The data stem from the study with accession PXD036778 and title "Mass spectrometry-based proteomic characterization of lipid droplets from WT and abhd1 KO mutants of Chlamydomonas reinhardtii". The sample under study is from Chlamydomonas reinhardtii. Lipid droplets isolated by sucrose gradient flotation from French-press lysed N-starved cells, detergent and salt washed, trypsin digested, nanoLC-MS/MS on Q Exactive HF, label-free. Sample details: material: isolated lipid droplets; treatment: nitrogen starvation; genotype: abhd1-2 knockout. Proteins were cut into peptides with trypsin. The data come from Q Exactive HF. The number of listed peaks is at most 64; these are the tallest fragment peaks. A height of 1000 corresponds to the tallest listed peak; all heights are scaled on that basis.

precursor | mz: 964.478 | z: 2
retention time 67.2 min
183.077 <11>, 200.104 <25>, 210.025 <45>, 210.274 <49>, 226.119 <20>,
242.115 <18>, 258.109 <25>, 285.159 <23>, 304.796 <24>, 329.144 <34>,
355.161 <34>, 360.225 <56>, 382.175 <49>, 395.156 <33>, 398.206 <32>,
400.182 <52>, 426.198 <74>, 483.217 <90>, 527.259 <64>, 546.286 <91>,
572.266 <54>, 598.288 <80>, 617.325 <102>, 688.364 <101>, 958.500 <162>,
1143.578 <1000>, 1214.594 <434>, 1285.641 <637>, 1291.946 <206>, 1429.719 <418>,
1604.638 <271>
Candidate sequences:
- AQETAAAAAGQAQAAAADAAAK [0.98]
Mods: none
Matched intensity: 65%
Backbone bonds with an ion: 11 of 21
Precursor neutral mass: 1926.941 Da
Order taken from the database: A1-Q2, T4-A6, G10-Q11, A12-A14, A17-D18, A19-K22
Peak assignments: 1143.578 = y13, 1285.641 = y15, 1214.594 = y14, 958.500 = y11, 617.325 = y7, 688.364 = y8, 546.286 = y6, 483.217 = b5-H2O, 360.225 = y4, 572.266 = b6, 329.144 = b3, 258.109 = int. QE, 200.104 = b2, 183.077 = b2-NH3